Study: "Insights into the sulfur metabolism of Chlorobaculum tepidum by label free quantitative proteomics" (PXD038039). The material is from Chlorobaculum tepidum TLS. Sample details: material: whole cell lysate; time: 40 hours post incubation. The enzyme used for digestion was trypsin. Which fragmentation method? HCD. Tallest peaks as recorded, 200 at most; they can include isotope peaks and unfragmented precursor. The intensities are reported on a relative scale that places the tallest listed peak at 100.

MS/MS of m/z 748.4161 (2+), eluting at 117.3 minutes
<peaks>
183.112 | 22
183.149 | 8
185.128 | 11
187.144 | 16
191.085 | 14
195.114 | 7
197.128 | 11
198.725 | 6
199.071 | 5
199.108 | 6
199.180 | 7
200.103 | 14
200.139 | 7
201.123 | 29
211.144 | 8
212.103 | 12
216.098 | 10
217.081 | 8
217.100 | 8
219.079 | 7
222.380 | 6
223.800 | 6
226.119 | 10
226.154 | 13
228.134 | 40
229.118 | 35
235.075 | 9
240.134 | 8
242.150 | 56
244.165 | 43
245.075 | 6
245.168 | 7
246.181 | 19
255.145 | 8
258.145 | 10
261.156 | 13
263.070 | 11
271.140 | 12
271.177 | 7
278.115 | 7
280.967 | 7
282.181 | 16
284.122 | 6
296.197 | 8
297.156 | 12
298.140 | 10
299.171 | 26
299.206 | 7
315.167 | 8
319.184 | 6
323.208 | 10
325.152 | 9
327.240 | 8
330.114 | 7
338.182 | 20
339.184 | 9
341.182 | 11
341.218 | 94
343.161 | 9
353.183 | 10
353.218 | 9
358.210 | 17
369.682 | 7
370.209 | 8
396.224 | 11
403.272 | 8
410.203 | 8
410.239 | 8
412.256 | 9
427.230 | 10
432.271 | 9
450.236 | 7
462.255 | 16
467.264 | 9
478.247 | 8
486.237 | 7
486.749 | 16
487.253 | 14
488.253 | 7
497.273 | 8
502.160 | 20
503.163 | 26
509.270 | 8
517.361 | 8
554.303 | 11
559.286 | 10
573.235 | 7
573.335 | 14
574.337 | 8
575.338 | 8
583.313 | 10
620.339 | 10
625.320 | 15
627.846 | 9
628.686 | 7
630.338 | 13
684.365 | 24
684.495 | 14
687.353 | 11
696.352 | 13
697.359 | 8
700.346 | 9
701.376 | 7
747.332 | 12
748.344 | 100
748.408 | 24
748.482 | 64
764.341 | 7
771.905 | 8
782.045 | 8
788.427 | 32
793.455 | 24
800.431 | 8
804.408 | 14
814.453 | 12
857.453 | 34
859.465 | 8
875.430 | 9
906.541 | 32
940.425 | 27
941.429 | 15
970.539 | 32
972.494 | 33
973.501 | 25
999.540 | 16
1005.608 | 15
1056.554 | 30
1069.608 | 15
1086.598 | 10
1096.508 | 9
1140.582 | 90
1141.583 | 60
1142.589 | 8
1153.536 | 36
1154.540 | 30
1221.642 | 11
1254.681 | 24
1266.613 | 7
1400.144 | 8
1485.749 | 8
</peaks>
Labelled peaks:
y2: 244.165
y3: 341.218
y5: 559.286
y6: 687.353
y7: 800.431
y8: 857.453
y9: 970.539
y10: 1069.608
b3: 228.134
b4: 299.171
b5: 427.230
y2-H2O: 226.154
y3-H2O: 323.208
y8-CH4SO: 793.455
y9-CH4SO: 906.541
y10-CH4SO: 1005.608
b5-NH3: 410.203
b6-NH3: 509.270
a3: 200.139
a4: 271.177
internal VAA: 242.150
internal AAQ: 271.140
internal VAAQ: 370.209
internal AQVL: 412.256
y2 13C: 245.168
Assignment: GVAAQVLGLQAM(+15.99)PPK (confidence 0.98)
PTMs: oxidation on M12
Molecular formula: C66H114N18O19S
Calculated mass: 1494.8228 Da
Precursor error: -3.5 ppm
Intensity explained: 24%
Cleavages seen: 10 of 14
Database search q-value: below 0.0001
Further peaks fit a co-eluting peptide: LDLGGVEDAYSEVK (2+), giving b2 229.118, y2 246.181, y4 462.255, y5 625.320, y6 696.352, y8 940.425, y10 1096.508, y11 1153.536, y12 1266.613